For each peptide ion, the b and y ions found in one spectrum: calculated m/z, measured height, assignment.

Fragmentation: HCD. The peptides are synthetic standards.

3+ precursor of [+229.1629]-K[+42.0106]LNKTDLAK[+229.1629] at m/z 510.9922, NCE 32
376.276[81.01] = y1
378.252[38.99] = b4(2+)
400.276[3.00] = b1
428.776[7.00] = b5(2+)
447.313[100.00] = y2
486.290[32.01] = b6(2+)
542.832[7.00] = b7(2+)
560.397[81.98] = y3
675.424[48.00] = y4
776.472[41.99] = y5

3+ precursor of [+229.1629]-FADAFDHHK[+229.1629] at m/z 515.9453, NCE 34
257.171[93.02] = y2(2+)
325.700[79.00] = y3(2+)
376.276[99.02] = y1
383.214[6.00] = y4(2+)
448.276[5.00] = b2
456.748[2.00] = y5(2+)
492.267[22.00] = y6(2+)
513.335[93.02] = y2
517.251[18.99] = b7(2+)
563.303[54.00] = b3
585.299[5.00] = y8(2+)
585.780[8.00] = b8(2+)
634.340[27.00] = b4
650.394[6.00] = y3
765.421[4.00] = y4
781.408[10.00] = b5
896.435[100.00] = b6
912.489[2.00] = y5
1033.494[15.00] = b7

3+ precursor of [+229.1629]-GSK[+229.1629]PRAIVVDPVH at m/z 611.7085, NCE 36
156.077[93.99] = y1
255.145[4.00] = y2
352.198[10.00] = y3
492.821[2.00] = b5(2+)
584.882[3.00] = b7(2+)
634.416[7.00] = b8(2+)
683.950[8.00] = b9(2+)
731.482[1.00] = b3
741.464[100.00] = b10(2+)
789.990[16.00] = b11(2+)
839.524[12.00] = b12(2+)
1481.920[1.00] = b10

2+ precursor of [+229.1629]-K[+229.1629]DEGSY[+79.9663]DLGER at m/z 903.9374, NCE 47
175.119[77.00] = y1
304.162[8.00] = y2
361.183[18.01] = y3
474.267[100.00] = y4
488.279[4.00] = b5(2+)
587.428[11.00] = b1
589.294[3.00] = y5
609.794[2.00] = b6(2+)
667.307[7.00] = b7(2+)
702.455[18.01] = b2
752.360[2.00] = b9(2+)
831.498[2.00] = b3
888.519[1.00] = b4
975.551[1.00] = b5
976.377[2.00] = y8

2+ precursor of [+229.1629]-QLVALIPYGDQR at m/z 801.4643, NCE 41
175.119[22.00] = y1
303.178[100.00] = y2
358.229[60.99] = b1
418.204[1.00] = y3
471.313[40.99] = b2
475.226[2.00] = y4
570.381[36.01] = b3
638.289[1.00] = y5
641.418[58.01] = b4
735.342[17.00] = y6
754.502[31.01] = b5
848.426[4.00] = y7
867.586[7.00] = b6
961.510[4.00] = y8
1032.547[8.00] = y9
1131.616[6.00] = y10
1244.700[5.00] = y11

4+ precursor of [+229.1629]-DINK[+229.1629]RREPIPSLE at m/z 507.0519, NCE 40
148.060[100.00] = y1
261.145[23.00] = y2
345.197[33.01] = b1
348.177[1.00] = y3
362.566[2.00] = b5(3+)
414.600[32.01] = b6(3+)
445.229[8.00] = y4
457.614[11.00] = b7(3+)
458.281[6.00] = b2
465.295[10.00] = b4(2+)
485.294[3.00] = y10(3+)
489.965[17.00] = b8(3+)
527.659[35.01] = b9(3+)
543.345[3.00] = b5(2+)
560.010[22.00] = b10(3+)
561.003[10.00] = y12(3+)
572.324[1.00] = b3
589.021[46.00] = b11(3+)
621.396[4.00] = b6(2+)
626.716[4.00] = b12(3+)
685.917[2.00] = b7(2+)
734.443[2.00] = b8(2+)
790.985[3.00] = b9(2+)
839.512[1.00] = b10(2+)
883.028[2.00] = b11(2+)

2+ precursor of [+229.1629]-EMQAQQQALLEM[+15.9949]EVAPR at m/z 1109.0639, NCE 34
175.119[17.65] = y1
272.172[47.07] = y2
343.209[41.19] = y3
359.213[100.00] = b1
442.277[47.07] = y4
490.253[58.84] = b2
571.320[17.65] = y5
618.312[100.00] = b3
689.349[64.70] = b4
718.355[11.77] = y6
817.408[64.70] = b5
847.398[11.77] = y7
945.466[47.07] = b6
960.482[11.77] = y8
1073.525[47.07] = b7
1144.562[52.93] = b8
1257.646[29.42] = b9
1272.662[5.88] = y11
1370.730[17.65] = b10
1499.773[11.77] = b11

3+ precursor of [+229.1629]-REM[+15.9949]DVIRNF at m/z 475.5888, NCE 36
166.086[21.22] = y1
193.639[21.22] = b1(2+)
258.161[18.18] = b2(2+)
280.129[9.09] = y2
389.192[48.49] = b4(2+)
436.230[30.30] = y3
438.726[24.24] = b5(2+)
495.268[24.24] = b6(2+)
549.314[100.00] = y4
648.383[87.89] = y5
763.410[36.35] = y6
777.376[6.06] = b4

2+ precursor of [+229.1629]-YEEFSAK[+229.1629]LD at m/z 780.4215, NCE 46
393.234[60.99] = b1
522.276[89.01] = b2
604.387[21.00] = y3
651.319[100.00] = b3
657.361[4.00] = b7(2+)
675.424[10.00] = y4
762.456[11.00] = y5
798.387[37.99] = b4
885.419[37.99] = b5
909.524[6.00] = y6
956.456[13.00] = b6
1038.567[3.00] = y7
1167.609[2.00] = y8